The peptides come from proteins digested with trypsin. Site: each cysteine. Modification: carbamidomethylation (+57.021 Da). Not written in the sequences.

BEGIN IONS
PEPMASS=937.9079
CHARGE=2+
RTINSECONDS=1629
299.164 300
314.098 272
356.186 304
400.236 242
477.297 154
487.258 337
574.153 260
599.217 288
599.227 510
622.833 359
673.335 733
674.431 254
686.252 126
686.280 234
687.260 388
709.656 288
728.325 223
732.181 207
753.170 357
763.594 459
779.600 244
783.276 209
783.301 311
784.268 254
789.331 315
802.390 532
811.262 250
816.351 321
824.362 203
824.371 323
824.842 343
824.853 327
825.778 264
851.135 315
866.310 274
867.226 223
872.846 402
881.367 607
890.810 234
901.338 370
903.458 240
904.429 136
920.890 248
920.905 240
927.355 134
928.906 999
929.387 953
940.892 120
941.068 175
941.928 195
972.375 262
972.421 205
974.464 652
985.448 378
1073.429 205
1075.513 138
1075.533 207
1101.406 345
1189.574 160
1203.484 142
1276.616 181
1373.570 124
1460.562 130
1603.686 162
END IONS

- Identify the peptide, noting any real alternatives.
  LNAGY[+79.9663]SNTATEWSQPR (confident)

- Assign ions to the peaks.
  356.186 b_4, 400.236 y_3, 487.258 y_4, 599.227 b_5, 673.335 y_5, 686.252 b_6, 783.276 b_7-NH3, 802.390 y_6, 872.846 y_15-NH3++, 881.367 y_15++, 901.338 b_8, 928.906 prec-H2O++, 929.387 prec-NH3++, 972.375 b_9, 974.464 y_8, 1073.429 b_10, 1075.513 y_9, 1189.574 y_10, 1276.616 y_11

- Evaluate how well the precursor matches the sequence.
  Compared with the calculated m/z (937.9071), the error amounts to +0.9 ppm.

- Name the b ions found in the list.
  b4, b5, b6, b8, b9 and b10.

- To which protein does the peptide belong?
  WD repeat and HMG-box DNA-binding protein 1 (WDHD1, O75717), residues 841 to 856.

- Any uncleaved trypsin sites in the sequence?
  None present.